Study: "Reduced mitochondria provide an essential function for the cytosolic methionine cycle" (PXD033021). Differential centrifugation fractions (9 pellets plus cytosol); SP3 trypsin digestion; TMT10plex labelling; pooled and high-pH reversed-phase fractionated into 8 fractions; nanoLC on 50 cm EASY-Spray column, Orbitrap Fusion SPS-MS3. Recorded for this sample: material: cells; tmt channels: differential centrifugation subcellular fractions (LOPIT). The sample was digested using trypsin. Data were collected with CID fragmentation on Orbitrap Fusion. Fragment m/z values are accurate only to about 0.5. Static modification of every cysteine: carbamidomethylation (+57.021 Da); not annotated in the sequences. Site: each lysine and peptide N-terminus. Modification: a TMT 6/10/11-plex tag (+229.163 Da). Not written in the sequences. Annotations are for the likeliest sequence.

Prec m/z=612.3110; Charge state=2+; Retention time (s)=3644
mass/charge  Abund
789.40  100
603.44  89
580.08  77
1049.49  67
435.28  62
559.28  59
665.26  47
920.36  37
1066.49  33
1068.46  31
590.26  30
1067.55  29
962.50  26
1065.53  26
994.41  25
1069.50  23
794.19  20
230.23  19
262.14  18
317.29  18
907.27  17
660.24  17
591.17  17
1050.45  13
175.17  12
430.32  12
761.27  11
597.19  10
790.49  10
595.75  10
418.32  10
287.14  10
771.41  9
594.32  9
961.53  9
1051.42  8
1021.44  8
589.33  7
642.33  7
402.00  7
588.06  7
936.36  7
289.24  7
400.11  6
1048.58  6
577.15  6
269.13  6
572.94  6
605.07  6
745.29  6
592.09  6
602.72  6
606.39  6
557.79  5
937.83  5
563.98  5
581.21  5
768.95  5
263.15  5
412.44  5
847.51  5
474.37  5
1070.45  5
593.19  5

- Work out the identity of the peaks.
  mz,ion
789.40,b5
603.44,precursor-H2O++
1049.49,b7
435.28,y3
559.28,b3
665.26,y5
920.36,b6
794.19,y6
317.29,b1
907.27,y7
660.24,b4
1050.45,b7 13C
175.17,y1
430.32,b2
790.49,b5 13C
287.14,y2-NH3
771.41,b5-H2O
1021.44,a7
642.33,b4-H2O
289.24,a1

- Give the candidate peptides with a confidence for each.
  SIETEMER [firm]

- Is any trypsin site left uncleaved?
  Missed sites: 0.

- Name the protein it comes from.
  CCR4-NOT transcription complex subunit 3 (PAPYR_9958, A0ABQ8UAW5), residues 83 to 90.